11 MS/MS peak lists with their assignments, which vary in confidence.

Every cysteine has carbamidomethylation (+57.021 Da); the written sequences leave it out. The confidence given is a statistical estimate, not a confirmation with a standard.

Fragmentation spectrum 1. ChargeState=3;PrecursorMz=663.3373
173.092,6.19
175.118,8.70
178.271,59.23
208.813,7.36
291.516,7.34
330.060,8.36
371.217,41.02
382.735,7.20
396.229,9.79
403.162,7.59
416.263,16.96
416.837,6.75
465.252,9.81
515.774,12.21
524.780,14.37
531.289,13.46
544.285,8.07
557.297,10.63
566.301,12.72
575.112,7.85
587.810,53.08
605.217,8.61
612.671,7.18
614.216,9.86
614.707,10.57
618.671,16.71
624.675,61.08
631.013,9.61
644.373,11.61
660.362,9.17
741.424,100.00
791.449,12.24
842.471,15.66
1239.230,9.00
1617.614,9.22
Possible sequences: {"HSRPLSIS(+79.97)STTPLDLQR": "50%", "HSRPLSISS(+79.97)TTPLDLQR": "30%", "HSRPLSISST(+79.97)TPLDLQR": "15%"}
Peak identities, taking the likeliest candidate: 175.118: y1; 371.217: y6++; 396.229: b7++; 416.263: y3; 515.774: y9++; 524.780: b10-H3PO4++; 531.289: y4; 644.373: y5; 660.362: b6-H2O; 741.424: y6; 791.449: b7; 842.471: y7

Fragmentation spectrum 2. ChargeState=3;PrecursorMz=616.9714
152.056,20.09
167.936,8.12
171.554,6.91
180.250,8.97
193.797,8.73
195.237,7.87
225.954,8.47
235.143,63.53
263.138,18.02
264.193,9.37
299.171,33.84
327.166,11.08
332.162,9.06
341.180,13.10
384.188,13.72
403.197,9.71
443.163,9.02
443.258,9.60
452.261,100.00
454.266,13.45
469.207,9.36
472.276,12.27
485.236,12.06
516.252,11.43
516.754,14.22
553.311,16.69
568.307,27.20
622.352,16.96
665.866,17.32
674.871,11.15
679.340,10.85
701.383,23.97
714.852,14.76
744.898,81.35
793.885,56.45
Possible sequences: none found

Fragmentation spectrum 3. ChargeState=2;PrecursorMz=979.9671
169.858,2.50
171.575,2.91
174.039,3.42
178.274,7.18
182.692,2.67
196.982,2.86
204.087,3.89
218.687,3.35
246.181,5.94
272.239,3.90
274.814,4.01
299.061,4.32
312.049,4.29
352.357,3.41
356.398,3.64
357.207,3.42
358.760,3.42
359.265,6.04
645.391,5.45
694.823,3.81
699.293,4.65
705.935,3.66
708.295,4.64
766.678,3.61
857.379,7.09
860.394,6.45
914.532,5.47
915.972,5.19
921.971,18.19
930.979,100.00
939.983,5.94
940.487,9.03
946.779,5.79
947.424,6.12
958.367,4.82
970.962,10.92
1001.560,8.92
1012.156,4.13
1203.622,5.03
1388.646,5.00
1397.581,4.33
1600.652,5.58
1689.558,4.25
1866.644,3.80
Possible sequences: not identified

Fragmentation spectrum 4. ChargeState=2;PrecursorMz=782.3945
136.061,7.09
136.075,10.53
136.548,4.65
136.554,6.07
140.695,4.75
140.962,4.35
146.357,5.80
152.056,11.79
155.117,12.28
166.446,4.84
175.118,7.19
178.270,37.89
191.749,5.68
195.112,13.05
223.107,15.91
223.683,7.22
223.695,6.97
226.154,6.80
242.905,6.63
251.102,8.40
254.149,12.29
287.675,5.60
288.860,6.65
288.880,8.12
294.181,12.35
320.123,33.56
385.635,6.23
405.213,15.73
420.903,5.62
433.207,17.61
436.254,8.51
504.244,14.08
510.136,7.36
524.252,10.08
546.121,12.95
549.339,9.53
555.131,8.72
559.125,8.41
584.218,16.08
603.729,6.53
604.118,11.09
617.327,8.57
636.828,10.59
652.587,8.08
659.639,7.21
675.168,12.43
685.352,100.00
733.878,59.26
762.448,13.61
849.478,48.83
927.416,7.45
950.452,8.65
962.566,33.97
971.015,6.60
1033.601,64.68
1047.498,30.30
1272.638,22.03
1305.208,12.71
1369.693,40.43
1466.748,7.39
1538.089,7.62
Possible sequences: {"SYS(+79.97)IALSNVAAIFK": "80%", "S(+79.97)YSIALSNVAAIFK": "20%"}
Peak identities, taking the likeliest candidate: 136.075: imm. Y; 223.107: a2; 251.102: b2; 294.181: y2; 320.123: b3-H3PO4; 433.207: b4-H3PO4; 504.244: b5-H3PO4; 549.339: y5; 617.327: b6-H3PO4; 762.448: y7; 849.478: y8; 962.566: y9; 1033.601: y10

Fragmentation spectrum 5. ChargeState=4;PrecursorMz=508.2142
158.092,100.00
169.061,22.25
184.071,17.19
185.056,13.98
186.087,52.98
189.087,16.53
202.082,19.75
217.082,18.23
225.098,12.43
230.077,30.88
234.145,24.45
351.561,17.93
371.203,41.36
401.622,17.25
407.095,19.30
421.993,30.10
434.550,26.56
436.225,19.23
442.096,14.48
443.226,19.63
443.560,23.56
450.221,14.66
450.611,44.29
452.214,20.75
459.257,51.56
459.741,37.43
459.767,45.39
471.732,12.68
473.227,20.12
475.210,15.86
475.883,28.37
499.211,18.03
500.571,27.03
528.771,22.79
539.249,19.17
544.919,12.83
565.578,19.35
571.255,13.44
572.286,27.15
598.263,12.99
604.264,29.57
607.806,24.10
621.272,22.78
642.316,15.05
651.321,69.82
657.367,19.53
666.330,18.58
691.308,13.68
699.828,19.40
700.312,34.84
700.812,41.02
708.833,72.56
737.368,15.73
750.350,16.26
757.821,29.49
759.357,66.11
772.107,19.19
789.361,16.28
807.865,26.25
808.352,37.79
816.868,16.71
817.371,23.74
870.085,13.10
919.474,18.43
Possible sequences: {"NANDTDSASHLS(+79.97)AGTHHSK": "95%"}
Peak identities: 158.092: a2; 169.061: b2-NH3; 186.087: b2; 189.087: int. DT-CO; 202.082: int. ND-CO; 217.082: int. DT; 225.098: int. SH; 230.077: int. ND; 234.145: y2; 371.203: y3; 528.771: y10-H3PO4++; 572.286: y11-H3PO4++; 607.806: y12-H3PO4++; 621.272: y11++; 651.321: y13-H3PO4++; 666.330: y6; 691.308: y13-H2O++; 700.312: y13++; 700.812: y13++ 13C; 708.833: y14-H3PO4++; 737.368: y7; 757.821: y14++; 759.357: y15-H3PO4++; 808.352: y15++; 816.868: y16-H3PO4++; 817.371: y16-H3PO4++ 13C; 919.474: y9-H3PO4

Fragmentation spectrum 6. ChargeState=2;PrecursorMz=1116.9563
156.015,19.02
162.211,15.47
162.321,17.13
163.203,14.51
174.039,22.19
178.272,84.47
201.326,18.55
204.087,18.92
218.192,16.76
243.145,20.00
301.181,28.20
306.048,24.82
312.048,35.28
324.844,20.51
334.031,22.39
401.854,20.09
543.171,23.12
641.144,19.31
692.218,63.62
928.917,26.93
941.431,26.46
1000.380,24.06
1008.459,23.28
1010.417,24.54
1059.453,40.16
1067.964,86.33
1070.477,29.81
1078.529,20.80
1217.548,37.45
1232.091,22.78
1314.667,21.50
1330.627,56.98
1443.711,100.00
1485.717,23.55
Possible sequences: no peptide assigned

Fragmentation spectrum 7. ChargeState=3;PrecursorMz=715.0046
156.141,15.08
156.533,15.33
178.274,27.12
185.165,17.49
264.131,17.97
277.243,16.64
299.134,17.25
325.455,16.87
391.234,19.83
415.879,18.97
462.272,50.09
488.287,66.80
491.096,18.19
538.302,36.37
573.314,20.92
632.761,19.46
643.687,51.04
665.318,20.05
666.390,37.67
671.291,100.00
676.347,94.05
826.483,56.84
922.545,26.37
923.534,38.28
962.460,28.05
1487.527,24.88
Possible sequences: not identified

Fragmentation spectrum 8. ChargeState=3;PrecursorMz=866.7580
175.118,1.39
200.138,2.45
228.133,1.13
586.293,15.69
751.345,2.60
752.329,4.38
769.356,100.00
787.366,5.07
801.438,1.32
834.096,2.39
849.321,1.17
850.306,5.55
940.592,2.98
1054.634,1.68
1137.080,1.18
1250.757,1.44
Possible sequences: no reliable match

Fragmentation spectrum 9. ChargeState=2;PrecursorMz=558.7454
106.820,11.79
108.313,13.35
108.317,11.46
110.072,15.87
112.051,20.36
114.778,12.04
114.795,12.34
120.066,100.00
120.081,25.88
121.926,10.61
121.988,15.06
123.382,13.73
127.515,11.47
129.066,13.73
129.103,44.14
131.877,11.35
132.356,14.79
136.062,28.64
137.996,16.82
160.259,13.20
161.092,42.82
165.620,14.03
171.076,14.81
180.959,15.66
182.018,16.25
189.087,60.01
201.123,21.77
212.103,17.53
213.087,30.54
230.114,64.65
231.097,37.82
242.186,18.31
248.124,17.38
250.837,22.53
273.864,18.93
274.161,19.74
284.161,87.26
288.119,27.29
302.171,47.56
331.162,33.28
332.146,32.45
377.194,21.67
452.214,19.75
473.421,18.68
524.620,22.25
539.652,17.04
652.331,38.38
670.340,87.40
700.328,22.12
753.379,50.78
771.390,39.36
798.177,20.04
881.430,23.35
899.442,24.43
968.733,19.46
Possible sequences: {"TSLLS(+79.97)GETQT": "85%", "TSLLSGET(+79.97)QT": "10%"}
Peak identities, taking the likeliest candidate: 120.066: y1; 161.092: a2; 171.076: b2-H2O; 189.087: b2; 201.123: int. SL; 230.114: y2-H2O; 231.097: y2-NH3; 248.124: y2; 284.161: b3-H2O; 288.119: int. GET; 302.171: b3; 331.162: y3-H2O; 332.146: y3-NH3; 670.340: b7-H3PO4; 771.390: b8-H3PO4; 899.442: b9-H3PO4

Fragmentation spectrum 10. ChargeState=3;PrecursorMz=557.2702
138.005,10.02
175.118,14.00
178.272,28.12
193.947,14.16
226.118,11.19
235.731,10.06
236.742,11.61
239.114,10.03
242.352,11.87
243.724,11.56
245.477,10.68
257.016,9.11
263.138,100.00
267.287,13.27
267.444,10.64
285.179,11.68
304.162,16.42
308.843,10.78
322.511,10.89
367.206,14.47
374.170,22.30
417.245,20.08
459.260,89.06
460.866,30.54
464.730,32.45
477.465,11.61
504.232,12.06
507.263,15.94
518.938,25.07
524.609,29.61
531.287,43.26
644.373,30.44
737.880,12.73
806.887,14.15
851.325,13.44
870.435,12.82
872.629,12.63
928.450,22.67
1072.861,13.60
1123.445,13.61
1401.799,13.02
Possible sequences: {"KTHYSLS(+79.97)ELNLER": "60%", "KTHYS(+79.97)LSELNLER": "35%"}
Peak identities, taking the likeliest candidate: 175.118: y1; 304.162: y2; 367.206: b3; 417.245: y3; 464.730: b8-H3PO4++; 524.609: precursor-H3PO4+++; 531.287: y4; 644.373: y5; 928.450: b8-H3PO4

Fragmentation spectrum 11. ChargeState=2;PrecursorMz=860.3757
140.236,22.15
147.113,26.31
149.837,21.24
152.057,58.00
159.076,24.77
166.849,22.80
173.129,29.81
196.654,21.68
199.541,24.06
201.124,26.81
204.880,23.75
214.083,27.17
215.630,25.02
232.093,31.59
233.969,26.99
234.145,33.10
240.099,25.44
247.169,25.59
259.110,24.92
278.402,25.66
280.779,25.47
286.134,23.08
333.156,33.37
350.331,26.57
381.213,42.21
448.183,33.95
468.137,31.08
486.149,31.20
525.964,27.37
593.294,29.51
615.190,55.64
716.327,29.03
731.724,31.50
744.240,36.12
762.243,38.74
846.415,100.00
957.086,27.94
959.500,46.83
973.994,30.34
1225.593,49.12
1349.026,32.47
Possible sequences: {"SGSFS(+79.97)SQLGNFFFSK": "75%", "SGSFSS(+79.97)QLGNFFFSK": "15%"}
Peak identities, taking the likeliest candidate: 147.113: y1; 214.083: b3-H2O; 232.093: b3; 234.145: y2; 381.213: y3; 448.183: b5-H3PO4; 846.415: y7; 959.500: y8

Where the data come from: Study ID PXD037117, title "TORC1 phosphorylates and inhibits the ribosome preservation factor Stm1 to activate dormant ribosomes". Species in the dataset: Saccharomyces cerevisiae and Homo sapiens. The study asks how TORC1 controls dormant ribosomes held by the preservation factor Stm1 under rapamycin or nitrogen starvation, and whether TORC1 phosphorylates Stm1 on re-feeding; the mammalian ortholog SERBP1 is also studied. Mass spectrometer: Orbitrap Fusion Lumos.